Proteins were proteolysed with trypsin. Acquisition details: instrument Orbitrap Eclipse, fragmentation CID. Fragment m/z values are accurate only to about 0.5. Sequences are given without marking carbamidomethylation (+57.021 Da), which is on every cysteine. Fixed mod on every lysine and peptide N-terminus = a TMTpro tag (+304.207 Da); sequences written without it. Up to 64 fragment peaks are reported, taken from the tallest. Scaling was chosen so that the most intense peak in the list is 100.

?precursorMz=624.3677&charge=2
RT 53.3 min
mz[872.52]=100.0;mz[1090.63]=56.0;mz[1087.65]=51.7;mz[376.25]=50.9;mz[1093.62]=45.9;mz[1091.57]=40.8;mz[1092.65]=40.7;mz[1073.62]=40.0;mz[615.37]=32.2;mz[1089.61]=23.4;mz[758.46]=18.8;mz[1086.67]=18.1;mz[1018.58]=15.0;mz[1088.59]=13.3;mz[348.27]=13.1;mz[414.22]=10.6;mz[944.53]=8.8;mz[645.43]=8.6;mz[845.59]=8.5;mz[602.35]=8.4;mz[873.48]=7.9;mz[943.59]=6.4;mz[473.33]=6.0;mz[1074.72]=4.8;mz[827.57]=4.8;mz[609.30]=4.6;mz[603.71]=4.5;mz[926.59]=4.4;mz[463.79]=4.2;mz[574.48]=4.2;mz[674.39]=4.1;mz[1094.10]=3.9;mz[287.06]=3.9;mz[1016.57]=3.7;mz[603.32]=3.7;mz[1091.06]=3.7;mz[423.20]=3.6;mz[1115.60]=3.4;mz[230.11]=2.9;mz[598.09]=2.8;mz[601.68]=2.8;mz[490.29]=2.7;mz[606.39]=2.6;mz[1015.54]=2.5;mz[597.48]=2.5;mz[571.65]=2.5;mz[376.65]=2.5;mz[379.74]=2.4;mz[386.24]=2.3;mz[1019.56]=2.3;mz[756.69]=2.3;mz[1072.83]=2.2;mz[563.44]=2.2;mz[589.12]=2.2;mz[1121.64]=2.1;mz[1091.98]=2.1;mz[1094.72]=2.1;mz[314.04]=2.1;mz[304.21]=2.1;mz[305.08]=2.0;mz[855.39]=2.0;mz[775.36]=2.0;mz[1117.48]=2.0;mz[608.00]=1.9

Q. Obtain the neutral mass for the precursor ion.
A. Neutral mass = 2 × (m/z − 1.00728) = 1246.721 Da.

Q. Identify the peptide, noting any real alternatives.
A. APTAISVER (confidence 99%)

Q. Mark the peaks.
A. y2 304.21 | y4 490.29 | y6 674.39 | y8 872.52 | b1 376.25 | b2 473.33 | b3 574.48 | b4 645.43 | b5 758.46 | b6 845.59 | b7 944.53 | b8 1073.62 | y2-NH3 287.06 | y3-NH3 386.24 | y8-NH3 855.39 | b6-H2O 827.57 | b7-H2O 926.59 | a1 348.27 | p-H2O^2 615.37 | y8 iso1 873.48 | b8 iso1 1074.72